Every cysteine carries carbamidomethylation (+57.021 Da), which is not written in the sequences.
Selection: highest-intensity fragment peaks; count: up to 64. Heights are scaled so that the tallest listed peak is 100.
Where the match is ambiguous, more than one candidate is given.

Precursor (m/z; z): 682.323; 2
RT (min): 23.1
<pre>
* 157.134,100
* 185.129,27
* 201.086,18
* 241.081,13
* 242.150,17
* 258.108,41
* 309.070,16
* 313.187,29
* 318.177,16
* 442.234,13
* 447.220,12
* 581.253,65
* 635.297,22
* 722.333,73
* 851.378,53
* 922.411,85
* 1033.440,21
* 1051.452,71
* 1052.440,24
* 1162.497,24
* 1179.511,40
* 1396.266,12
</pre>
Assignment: AIQEAESSTEGNK
Probability: 99%
Alternative assignments: -
Mods: none
Matched intensity: 92%
Neutral mass: 1362.631 Da
Order not shown by the fragments: A1-I2, S8-T9, G11-K13
Annotated peaks:
- 157.134: a2
- 185.129: b2
- 201.086: internal EA
- 242.150: internal IQ
- 258.108: internal QE
- 313.187: b3
- 318.177: y3
- 442.234: b4
- 447.220: y4
- 581.253: y11-H2O++
- 635.297: y6
- 722.333: y7
- 851.378: y8
- 922.411: y9
- 1033.440: y10-H2O
- 1051.452: y10
- 1162.497: y11-NH3
- 1179.511: y11

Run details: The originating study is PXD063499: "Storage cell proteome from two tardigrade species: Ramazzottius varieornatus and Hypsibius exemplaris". Species listed for the study: Ramazzottius varieornatus and Hypsibius exemplaris. Sample conditions: material: storage cells; treatment: starved 48 h. The protease used was trypsin. The instrument was Orbitrap Exploris 480, and the fragmentation method was HCD.